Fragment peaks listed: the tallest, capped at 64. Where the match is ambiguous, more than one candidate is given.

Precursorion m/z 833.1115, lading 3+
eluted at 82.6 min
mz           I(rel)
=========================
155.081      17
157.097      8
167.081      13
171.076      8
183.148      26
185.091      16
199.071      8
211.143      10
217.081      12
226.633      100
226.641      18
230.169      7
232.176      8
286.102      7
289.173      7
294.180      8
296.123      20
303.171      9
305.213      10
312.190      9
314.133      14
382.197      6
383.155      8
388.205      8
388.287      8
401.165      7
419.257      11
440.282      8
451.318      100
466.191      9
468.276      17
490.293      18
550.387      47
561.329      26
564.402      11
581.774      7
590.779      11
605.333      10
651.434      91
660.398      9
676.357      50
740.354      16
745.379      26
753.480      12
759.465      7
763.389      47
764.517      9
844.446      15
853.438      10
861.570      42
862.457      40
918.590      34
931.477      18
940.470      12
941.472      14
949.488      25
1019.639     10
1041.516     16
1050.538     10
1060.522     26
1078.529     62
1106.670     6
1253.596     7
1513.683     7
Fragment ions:
- 451.318: y1 +K[TMTpro]
- 550.387: y2 +V
- 651.434: y3 +T
- 764.517: y4 +I
- 861.570: y5 +P
- 918.590: y6 +G
- 1019.639: y7 +T
- 1106.670: y8 +S
- 419.257: b1 +[TMTpro]-N
- 490.293: b2 +A
- 561.329: b3 +A
- 676.357: b4 +D
- 763.389: b5 +S
- 862.457: b6 +V
- 949.488: b7 +S
- 1078.529: b8 +E
- 745.379: b5-H2O
- 844.446: b6-H2O
- 931.477: b7-H2O
- 1060.522: b8-H2O
- 1050.538: a8
- 155.081: internal GP
- 157.097: internal PS-CO
- 167.081: internal PS-H2O
- 183.148: internal PI-CO
- 185.091: internal PS
- 199.071: internal SE-H2O
- 211.143: internal PI
- 217.081: internal SE
- 294.180: internal PIT-H2O
- 296.123: internal SEP-H2O
- 312.190: internal PIT
- 314.133: internal SEP
- 401.165: internal SEPS
- 305.213: intact tag
Peptide candidates:
1) [TMTpro]-NAADSVSEPSESTGPITVK[TMTpro]: 0.99
Mods: a TMTpro tag on the N-terminus and a TMTpro tag on K19
Formula: C94[13C]14H179N23[15N]4O39
Mass error: -3.1 ppm
Matched intensity: 70%
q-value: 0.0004
Protein match: Titin (Ttn, A2ASS6)
Taxon: Mus musculus
Precursor neutral mass: 2496.313 Da

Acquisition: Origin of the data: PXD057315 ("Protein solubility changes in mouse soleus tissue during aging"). Organism: Mus musculus. Recorded for this sample: run type: fraction series; material: soleus muscle; fraction: 54. Enzyme: trypsin. Fragmentation by HCD; spectra measured on Orbitrap Exploris 480.